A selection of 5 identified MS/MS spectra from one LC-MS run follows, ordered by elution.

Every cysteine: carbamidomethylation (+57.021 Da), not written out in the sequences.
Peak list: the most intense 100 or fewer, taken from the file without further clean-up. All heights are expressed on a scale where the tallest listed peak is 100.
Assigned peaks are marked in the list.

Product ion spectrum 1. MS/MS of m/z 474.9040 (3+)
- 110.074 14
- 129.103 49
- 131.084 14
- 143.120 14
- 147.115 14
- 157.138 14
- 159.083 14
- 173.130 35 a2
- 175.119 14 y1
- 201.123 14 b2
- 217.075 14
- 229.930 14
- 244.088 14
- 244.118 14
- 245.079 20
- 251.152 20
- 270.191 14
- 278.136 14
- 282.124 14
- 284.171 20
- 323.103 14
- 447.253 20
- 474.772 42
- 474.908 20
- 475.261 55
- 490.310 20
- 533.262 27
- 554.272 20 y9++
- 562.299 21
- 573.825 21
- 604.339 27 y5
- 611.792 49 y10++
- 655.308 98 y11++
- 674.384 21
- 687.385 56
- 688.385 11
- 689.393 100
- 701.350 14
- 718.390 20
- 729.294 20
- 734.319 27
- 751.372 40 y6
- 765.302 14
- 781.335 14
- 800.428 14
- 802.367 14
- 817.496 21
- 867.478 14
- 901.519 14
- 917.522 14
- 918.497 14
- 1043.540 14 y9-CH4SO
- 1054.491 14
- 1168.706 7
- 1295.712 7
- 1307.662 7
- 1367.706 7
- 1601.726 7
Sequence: LSDENLM[Oxidation]DVSKR (confidence 98%)
Modified residues: oxidation on M7; Formula: C57H99N17O23S; Share of listed intensity explained: 24%; Bonds covered: 6 of 11; Measured neutral mass: 1421.690 Da

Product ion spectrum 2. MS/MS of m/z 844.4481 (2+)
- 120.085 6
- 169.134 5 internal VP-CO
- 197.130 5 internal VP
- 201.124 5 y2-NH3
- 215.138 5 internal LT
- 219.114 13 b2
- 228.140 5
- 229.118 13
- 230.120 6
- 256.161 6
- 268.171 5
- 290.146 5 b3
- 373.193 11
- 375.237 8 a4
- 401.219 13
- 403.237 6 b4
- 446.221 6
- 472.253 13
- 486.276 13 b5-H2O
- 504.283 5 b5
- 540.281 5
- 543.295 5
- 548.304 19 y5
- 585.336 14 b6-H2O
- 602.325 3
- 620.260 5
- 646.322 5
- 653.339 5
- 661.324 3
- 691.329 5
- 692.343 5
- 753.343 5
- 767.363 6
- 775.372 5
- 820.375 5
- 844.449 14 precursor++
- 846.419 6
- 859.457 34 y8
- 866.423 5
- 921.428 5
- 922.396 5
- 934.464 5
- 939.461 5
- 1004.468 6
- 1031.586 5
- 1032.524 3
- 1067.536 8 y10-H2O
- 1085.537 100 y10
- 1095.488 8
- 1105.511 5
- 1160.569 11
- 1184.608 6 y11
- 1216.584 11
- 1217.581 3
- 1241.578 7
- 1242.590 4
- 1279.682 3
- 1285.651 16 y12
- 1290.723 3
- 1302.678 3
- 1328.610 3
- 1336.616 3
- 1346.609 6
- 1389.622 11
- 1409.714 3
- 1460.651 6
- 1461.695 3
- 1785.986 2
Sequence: FAALTVPEPVDTQTAK (confidence 90%)
Modified residues: none; Formula: C76H122N18O25; Share of listed intensity explained: 50%; Bonds covered: 7 of 15; Measured neutral mass: 1686.882 Da

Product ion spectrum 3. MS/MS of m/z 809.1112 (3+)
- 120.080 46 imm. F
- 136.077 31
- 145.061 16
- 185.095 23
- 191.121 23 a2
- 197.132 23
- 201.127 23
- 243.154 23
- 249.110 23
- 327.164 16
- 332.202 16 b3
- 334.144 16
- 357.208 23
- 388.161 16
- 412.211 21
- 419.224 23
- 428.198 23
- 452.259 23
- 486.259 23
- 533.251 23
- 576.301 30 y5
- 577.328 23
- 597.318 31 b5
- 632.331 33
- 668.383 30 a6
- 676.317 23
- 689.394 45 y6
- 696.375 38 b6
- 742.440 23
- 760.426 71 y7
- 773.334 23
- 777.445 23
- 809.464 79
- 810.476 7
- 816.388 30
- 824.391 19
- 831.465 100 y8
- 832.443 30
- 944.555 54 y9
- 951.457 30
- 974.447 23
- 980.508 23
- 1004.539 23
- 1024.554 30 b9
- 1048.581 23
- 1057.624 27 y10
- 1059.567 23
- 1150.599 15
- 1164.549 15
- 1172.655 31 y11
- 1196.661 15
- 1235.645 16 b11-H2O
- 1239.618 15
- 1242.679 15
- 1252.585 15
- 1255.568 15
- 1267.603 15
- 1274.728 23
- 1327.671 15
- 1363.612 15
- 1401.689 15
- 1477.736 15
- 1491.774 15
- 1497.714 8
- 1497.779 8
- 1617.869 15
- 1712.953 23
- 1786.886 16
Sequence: AFLQHVISQQTDLLAAIRTDGK (confidence 99%)
Modified residues: none; Formula: C107H177N31O33; Share of listed intensity explained: 35%; Bonds covered: 11 of 21; Measured neutral mass: 2424.312 Da

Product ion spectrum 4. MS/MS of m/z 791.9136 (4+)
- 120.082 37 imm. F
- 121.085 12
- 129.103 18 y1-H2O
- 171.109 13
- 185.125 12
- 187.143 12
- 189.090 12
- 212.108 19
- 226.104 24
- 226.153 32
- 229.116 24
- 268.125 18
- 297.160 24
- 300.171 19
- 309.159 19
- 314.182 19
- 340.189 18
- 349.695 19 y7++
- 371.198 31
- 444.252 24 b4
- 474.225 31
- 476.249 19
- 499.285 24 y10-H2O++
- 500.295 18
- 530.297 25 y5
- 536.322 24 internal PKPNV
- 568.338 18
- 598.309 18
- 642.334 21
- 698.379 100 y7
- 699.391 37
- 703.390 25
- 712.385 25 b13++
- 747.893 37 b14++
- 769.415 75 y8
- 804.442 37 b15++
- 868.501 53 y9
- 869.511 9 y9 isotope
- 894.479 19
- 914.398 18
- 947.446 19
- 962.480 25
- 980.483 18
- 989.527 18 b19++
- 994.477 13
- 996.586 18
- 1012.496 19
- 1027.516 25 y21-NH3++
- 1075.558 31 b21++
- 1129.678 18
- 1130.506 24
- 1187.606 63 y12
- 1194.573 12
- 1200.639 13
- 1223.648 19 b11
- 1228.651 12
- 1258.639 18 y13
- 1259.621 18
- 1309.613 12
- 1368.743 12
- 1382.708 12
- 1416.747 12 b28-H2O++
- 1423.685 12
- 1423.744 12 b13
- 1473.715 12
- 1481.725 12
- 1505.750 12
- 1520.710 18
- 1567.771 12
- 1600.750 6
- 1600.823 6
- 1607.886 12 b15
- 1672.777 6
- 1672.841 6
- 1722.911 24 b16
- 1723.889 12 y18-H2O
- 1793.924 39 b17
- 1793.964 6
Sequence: TKDVPKPNVDELSALDALAGDFVAPAQSAPK (confidence 90%)
Modified residues: none; Formula: C140H226N36O47; Share of listed intensity explained: 47%; Bonds covered: 14 of 30; Measured neutral mass: 3163.625 Da

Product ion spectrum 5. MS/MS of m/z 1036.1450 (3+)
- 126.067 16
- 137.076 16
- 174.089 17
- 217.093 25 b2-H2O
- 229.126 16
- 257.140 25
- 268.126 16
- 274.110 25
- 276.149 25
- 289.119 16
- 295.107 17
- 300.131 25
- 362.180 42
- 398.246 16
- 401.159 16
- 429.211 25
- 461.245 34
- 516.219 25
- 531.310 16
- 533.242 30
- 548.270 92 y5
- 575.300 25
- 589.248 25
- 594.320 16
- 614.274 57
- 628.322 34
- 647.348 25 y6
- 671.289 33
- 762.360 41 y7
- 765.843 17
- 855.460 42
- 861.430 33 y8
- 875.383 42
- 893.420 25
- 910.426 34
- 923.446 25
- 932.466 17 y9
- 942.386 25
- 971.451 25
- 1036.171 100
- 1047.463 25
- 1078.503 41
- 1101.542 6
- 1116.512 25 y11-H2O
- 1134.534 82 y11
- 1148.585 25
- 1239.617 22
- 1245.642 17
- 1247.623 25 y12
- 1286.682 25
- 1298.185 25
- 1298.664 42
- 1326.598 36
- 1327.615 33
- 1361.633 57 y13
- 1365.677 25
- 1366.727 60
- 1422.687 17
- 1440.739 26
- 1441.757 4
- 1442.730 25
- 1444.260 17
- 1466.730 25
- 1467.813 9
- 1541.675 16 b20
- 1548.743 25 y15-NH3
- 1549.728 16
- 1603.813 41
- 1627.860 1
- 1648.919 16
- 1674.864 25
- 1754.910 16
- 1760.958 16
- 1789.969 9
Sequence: SFSAGGGAGFGGGAGFGAGAGFNLSDAVDVSANEK (confidence 90%)
Modified residues: none; Formula: C134H196N38O48; Share of listed intensity explained: 23%; Bonds covered: 9 of 34; Measured neutral mass: 3105.413 Da

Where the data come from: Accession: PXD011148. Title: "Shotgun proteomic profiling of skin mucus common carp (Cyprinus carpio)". The sample analysed here came from Cyprinus carpio. Sample conditions: material: skin mucus; treatment: Ichthyophthirius multifiliis exposure by cohabitation; time: 1 day post-exposure; group: exposed 1 day. Digestion enzyme: trypsin. For these measurements the instrument was TripleTOF 5600.